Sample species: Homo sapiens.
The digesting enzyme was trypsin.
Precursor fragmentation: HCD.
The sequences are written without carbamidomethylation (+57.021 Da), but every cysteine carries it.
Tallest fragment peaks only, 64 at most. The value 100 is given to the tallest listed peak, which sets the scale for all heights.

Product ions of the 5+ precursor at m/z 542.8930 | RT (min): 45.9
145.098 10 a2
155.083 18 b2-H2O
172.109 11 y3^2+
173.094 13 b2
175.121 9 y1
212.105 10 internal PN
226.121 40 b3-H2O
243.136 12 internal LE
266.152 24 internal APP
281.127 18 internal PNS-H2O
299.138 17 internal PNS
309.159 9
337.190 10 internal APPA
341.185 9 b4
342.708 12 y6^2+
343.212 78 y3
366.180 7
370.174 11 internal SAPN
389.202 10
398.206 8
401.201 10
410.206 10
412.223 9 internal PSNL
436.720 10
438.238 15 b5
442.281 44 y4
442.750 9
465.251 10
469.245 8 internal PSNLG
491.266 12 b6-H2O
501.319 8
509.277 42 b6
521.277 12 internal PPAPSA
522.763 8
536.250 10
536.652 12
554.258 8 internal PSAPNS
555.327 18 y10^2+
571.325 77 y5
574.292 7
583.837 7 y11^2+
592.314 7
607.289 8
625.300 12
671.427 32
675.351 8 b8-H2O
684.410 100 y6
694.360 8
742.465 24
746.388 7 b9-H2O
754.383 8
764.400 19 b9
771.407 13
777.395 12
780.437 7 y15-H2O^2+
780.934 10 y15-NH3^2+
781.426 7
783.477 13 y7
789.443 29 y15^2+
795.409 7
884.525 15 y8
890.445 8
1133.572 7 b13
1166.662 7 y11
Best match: ATAPPAPSAPNSAPSNLGPQTVLEVPAR
Chance of being right: 0.99
Alternatives: nothing close
Molecular formula: C118H192N34O39 | Calculated monoisotopic mass: 2709.4086 Da | Mass error: +7.4 ppm | Protein's organism: Homo sapiens | Observed mass: 2709.429 Da | Order taken from the database: A1-T2, A3-P4, P7-A9, P10-A13, P14-L17, P19-Q20, P26-A27